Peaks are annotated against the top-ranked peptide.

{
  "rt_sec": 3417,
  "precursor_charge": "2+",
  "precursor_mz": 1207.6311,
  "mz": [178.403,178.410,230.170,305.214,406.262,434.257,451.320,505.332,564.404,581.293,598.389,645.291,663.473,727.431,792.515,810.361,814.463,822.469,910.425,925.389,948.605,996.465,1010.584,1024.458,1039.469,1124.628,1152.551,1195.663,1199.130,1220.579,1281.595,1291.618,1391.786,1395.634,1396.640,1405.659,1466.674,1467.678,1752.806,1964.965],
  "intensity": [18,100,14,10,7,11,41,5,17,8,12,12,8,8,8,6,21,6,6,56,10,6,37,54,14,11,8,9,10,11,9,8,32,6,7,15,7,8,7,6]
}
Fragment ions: 305.214 is tag ion; 406.262 is b1; 451.320 is y1; 564.404 is y2; 663.473 is y3; 792.515 is y4; 910.425 is b5; 948.605 is y6; 1039.469 is b6; 1152.551 is b7; 1199.130 is p-NH3^2; 1281.595 is b8; 1395.634 is b9; 1396.640 is b9+i; 1466.674 is b10; 1467.678 is b10+i
First choice: [TMTpro]-TNC[Carbamidomethyl]TEELENAGVEVLK[TMTpro]
Match probability: 0.90
Runners-up: none
Modified residues: a TMTpro tag on the N-terminus, carbamidomethylation on C3 and a TMTpro tag on K16; Error: -7.4 ppm; Share of listed intensity explained: 27%; Backbone bonds with an ion: 11 of 15; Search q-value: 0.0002; Protein match: Glutathione reductase, mitochondrial (GSR, P00390); Protein's organism: Homo sapiens; Observed mass: 2413.248 Da; Peptide ends: one end was not made by the enzyme; Order taken from the database: N2-E5, G11-V12

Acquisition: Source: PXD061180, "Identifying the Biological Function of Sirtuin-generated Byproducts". Biological source: Homo sapiens. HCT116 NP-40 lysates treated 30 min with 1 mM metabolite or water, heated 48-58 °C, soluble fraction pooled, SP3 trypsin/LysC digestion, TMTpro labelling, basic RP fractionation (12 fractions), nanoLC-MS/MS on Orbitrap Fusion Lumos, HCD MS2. Experimental condition: strain: HCT116; material: cell lysate; extract: soluble fraction after 48-58 °C heat gradient; multiplexed treatments: water control, O-acetyl-ADP-ribose, ADP-ribose, nicotinamide, NAD, AMP (1 mM each). Enzyme: trypsin. The fragmentation method was HCD, and the measurements were made on Orbitrap Fusion Lumos.